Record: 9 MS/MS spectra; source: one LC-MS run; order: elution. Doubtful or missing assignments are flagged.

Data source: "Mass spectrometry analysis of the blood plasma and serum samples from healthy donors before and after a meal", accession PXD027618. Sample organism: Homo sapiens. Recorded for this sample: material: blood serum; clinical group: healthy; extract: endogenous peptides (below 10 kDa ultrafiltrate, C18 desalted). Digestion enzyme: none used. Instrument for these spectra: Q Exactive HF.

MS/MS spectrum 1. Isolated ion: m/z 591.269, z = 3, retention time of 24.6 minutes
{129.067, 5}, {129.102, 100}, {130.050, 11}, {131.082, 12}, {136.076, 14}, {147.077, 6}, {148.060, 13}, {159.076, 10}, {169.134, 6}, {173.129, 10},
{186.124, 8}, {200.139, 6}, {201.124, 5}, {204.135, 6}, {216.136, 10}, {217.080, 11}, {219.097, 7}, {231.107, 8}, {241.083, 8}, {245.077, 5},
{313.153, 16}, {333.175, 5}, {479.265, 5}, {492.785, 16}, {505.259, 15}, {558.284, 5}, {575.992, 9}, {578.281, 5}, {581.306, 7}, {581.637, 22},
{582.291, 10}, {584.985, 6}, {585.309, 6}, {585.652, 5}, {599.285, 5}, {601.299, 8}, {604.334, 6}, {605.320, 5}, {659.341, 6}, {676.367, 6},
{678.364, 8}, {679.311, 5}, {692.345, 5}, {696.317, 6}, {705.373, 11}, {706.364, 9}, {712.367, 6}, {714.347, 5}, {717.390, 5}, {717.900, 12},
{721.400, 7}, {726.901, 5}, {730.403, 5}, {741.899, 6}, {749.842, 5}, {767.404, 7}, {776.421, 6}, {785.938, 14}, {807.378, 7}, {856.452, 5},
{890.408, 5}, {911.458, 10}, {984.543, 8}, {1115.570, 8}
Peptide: ASDDEEDVSSKVEKAY
Confidence: uncertain
Fragment ions: 692.345 = y12²⁺, 749.842 = y13²⁺, 807.378 = y14²⁺, 159.076 = b2, 131.082 = a2, 136.076 = Y immonium

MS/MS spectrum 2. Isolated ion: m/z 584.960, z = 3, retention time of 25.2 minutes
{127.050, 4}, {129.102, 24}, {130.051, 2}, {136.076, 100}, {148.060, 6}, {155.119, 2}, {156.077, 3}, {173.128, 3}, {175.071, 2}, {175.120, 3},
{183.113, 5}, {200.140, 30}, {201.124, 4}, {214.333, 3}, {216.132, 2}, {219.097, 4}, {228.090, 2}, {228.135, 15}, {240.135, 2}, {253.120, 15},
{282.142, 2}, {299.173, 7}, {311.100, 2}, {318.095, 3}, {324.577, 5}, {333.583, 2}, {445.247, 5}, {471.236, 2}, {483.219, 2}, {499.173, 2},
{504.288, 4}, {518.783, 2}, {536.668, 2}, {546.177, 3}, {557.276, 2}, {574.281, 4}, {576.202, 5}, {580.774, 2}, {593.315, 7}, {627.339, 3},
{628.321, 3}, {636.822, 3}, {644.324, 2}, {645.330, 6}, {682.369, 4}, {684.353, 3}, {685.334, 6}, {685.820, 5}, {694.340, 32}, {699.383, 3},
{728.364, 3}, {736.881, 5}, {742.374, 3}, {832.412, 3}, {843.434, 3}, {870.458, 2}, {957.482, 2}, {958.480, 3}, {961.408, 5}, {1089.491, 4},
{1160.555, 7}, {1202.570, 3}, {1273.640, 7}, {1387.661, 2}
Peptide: NLAKGKEESLDSDLYA
Confidence: secure
Fragment ions: 253.120 = y2, 228.135 = b2, 299.173 = b3, 870.458 = b8, 957.482 = b9, 593.315 = b11²⁺, 636.822 = b12²⁺, 1387.661 = b13, 694.340 = b13²⁺, 832.412 = b15²⁺, 282.142 = b3-NH3, 628.321 = b12-NH3²⁺, 685.334 = b13-H2O²⁺, 685.820 = b13-NH3²⁺, 742.374 = b14-NH3²⁺, 200.140 = a2, 173.128 = int SL-CO, 183.113 = int SL-H2O, 201.124 = int SL, 318.095 = int DSD, 136.076 = Y immonium

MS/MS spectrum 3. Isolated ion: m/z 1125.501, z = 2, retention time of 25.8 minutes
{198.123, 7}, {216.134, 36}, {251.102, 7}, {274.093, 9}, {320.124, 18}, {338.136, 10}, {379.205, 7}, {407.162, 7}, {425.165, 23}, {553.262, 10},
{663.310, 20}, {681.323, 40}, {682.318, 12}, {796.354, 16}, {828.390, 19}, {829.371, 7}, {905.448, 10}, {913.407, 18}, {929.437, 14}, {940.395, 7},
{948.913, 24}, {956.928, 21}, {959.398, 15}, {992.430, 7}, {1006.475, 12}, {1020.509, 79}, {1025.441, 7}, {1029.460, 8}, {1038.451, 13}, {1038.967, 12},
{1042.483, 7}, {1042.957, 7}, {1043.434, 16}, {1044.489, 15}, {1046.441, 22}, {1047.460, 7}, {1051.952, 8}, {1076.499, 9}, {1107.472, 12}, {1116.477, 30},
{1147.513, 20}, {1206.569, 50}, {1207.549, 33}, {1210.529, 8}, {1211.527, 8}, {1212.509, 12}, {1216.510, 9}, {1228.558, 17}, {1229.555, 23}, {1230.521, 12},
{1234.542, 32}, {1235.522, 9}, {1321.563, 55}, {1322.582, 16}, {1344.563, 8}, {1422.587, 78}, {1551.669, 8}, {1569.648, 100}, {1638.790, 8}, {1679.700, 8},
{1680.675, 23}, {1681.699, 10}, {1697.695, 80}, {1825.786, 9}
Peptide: SSYSKQFTSSTSYNRGDSTF
Confidence: secure
Fragment ions: 682.318 = y6, 796.354 = y7, 1046.441 = y9, 1147.513 = y10, 1234.542 = y11, 1321.563 = y12, 1422.587 = y13, 913.407 = y16²⁺, 956.928 = y17²⁺, 1038.451 = y18²⁺, 338.136 = b3, 425.165 = b4, 553.262 = b5, 681.323 = b6, 828.390 = b7, 929.437 = b8, 948.913 = b17²⁺, 992.430 = b18²⁺, 1042.957 = b19²⁺, 1216.510 = y11-H2O, 1679.700 = y15-H2O, 1029.460 = y18-H2O²⁺, 320.124 = b3-H2O, 407.162 = b4-H2O, 663.310 = b6-H2O, 1551.669 = b14-NH3, 940.395 = b17-NH3²⁺, 1116.477 = parent-H2O²⁺, 198.123 = int SK-H2O, 216.134 = int SK, 251.102 = int SY

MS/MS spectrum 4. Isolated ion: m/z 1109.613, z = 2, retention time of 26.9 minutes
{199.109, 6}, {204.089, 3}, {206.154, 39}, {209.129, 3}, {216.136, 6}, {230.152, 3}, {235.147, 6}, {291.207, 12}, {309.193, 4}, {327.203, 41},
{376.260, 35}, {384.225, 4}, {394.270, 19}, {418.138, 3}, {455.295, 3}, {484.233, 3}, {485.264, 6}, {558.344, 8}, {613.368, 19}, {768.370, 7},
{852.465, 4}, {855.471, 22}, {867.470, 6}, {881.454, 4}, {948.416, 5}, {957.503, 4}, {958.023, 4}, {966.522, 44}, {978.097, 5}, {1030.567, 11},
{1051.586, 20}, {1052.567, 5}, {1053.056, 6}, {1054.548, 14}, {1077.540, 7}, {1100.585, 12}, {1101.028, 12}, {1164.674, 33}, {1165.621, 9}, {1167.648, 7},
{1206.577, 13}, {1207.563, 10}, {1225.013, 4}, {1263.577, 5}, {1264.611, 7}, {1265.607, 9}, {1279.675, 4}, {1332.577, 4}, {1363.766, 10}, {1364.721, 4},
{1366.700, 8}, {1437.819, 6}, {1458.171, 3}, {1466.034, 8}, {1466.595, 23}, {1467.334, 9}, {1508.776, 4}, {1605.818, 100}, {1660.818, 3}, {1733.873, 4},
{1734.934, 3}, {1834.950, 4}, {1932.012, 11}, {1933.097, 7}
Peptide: SAKPTKPAASDLPVPAEGVRNI
Confidence: probable
Fragment ions: 558.344 = y5, 855.471 = y8, 1051.586 = y10, 1164.674 = y11, 1279.675 = y12, 867.470 = y17²⁺, 966.522 = y19²⁺, 1030.567 = y20²⁺, 384.225 = b4, 485.264 = b5, 613.368 = b6, 1054.548 = b11, 1167.648 = b12, 1363.766 = b14, 958.023 = y19-NH3²⁺, 309.193 = int KPT-H2O, 327.203 = int KPT, 455.295 = int KPTK

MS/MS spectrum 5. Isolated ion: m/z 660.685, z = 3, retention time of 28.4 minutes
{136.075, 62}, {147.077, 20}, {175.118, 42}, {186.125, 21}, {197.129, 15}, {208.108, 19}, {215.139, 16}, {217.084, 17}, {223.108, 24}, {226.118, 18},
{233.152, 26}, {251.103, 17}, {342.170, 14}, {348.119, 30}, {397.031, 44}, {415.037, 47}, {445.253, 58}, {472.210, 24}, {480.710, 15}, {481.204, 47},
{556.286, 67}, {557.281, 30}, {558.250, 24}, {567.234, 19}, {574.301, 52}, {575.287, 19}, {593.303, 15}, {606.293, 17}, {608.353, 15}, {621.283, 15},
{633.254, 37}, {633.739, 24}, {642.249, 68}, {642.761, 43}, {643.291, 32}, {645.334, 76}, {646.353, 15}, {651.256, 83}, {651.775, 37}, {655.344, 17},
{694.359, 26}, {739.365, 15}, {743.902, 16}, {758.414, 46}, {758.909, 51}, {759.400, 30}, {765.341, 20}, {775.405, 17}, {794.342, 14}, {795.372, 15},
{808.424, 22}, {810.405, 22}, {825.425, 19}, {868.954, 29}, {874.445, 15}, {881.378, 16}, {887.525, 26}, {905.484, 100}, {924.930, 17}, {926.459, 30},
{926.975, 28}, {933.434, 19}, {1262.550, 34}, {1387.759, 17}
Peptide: KDSYVGDEAQSKRGILTL
Confidence: probable
Fragment ions: 233.152 = y2, 608.353 = y11²⁺, 1387.759 = y13, 743.902 = y14²⁺, 868.954 = y16²⁺, 926.459 = y17²⁺, 593.303 = b5, 765.341 = b7, 874.445 = b16²⁺, 215.139 = y2-H2O, 226.118 = b2-H2O, 575.287 = b5-H2O, 136.075 = Y immonium

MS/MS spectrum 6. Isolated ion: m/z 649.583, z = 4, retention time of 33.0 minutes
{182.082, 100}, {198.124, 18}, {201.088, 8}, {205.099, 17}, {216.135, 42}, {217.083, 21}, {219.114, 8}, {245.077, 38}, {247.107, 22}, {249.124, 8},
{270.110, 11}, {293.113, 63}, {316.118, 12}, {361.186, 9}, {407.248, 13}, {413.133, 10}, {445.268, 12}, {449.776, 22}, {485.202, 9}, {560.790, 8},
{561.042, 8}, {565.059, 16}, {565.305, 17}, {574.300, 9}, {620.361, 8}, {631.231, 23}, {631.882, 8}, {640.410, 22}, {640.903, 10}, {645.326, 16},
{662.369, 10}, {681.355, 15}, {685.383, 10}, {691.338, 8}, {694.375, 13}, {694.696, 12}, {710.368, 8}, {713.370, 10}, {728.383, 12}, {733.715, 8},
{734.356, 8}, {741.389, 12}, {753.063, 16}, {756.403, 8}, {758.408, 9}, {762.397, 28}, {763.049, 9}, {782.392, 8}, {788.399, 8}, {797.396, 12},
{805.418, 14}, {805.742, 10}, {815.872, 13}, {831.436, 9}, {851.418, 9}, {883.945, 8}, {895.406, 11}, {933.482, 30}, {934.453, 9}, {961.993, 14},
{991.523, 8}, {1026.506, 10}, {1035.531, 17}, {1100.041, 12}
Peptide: SKGFGGKYGIDKDKVDKSAVGFEY
Confidence: probable
Fragment ions: 182.082 = y1, 645.326 = y17³⁺, 216.135 = b2, 662.369 = b7, 741.389 = b14²⁺, 991.523 = b19²⁺, 694.375 = b20³⁺, 762.397 = b22³⁺, 805.418 = b23³⁺, 293.113 = y2-H2O, 198.124 = b2-H2O

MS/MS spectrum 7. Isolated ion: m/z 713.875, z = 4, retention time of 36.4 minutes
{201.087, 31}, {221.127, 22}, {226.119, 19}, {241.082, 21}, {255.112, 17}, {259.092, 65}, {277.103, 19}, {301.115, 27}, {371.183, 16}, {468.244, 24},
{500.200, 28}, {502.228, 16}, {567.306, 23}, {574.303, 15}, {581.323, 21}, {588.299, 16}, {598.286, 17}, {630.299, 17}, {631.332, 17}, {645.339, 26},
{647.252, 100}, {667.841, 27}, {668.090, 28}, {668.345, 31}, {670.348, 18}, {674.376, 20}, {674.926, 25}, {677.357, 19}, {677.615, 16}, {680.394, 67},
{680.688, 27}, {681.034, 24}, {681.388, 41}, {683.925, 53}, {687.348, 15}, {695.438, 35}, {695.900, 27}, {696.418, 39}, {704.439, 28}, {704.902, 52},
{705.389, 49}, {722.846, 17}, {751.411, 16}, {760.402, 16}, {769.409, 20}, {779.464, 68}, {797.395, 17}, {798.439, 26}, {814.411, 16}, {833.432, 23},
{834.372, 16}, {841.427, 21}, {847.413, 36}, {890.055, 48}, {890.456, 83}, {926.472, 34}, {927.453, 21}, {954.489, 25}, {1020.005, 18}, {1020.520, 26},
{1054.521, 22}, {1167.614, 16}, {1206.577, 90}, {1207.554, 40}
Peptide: ALKDEEKMELQEIQLKEAKHIAEE
Confidence: probable
Fragment ions: 277.103 = y2, 598.286 = y5, 926.472 = y8, 1167.614 = y10, 704.902 = y12²⁺, 769.409 = y13²⁺, 833.432 = y14²⁺, 954.489 = y16²⁺, 847.413 = y21³⁺, 667.841 = y22⁴⁺, 814.411 = b7, 722.846 = b12²⁺, 259.092 = y2-H2O, 695.900 = y12-H2O²⁺, 760.402 = y13-H2O²⁺, 797.395 = b7-NH3, 927.453 = b8-H2O, 1020.005 = b17-NH3²⁺, 502.228 = int MELQ, 668.090 = y22⁴⁺ isotope, 668.345 = y22⁴⁺ 2nd isotope

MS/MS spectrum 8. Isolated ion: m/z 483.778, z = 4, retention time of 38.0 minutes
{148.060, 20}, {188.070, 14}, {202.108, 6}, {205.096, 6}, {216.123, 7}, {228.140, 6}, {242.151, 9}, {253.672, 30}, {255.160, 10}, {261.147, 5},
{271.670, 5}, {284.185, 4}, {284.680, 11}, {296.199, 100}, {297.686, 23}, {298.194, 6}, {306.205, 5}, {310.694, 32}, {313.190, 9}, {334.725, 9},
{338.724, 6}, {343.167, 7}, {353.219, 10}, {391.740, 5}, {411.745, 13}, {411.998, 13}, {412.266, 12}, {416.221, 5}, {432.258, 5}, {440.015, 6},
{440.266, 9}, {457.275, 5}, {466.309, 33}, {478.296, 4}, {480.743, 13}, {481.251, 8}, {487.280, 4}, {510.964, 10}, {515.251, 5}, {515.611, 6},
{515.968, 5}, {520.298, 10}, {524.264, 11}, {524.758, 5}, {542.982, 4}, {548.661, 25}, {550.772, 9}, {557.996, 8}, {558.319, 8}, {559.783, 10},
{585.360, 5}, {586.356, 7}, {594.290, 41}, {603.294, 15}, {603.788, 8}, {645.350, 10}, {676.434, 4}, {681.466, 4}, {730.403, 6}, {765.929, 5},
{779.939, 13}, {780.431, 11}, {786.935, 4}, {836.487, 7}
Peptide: ADRKYEEVARKLVIIE
Confidence: uncertain
Not ruled out: ADRKYEEVARKLVILE, uncertain
Fragment ions, assuming the first: 148.060 = y1, 261.147 = y2, 585.360 = y10²⁺, 343.167 = b3, 730.403 = b12²⁺, 487.280 = b12³⁺, 779.939 = b13²⁺, 520.298 = b13³⁺, 836.487 = b14²⁺, 557.996 = b14³⁺

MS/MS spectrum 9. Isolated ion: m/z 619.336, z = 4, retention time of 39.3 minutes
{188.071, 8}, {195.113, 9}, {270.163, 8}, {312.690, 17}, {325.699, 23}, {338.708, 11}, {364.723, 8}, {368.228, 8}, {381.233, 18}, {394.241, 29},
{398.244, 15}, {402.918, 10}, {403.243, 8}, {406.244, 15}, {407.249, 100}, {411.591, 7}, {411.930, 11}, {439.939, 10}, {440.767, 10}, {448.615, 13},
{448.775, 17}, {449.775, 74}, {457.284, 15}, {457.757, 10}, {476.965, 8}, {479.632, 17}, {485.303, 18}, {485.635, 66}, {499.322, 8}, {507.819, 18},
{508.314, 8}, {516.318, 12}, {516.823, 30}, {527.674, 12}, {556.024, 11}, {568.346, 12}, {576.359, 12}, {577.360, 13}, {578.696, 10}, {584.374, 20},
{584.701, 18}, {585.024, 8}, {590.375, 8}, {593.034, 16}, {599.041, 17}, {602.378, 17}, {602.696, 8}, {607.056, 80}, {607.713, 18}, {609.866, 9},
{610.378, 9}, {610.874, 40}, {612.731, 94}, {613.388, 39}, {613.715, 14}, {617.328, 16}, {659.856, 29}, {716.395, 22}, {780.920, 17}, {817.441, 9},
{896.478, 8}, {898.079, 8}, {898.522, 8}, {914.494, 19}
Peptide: NGKHVPRAVMIDLEPTVVDEVR
Confidence: uncertain
Fragment ions: 617.328 = y5, 716.395 = y6, 817.441 = y7, 914.494 = y8, 659.856 = b12²⁺, 780.920 = b14²⁺, 896.478 = y8-H2O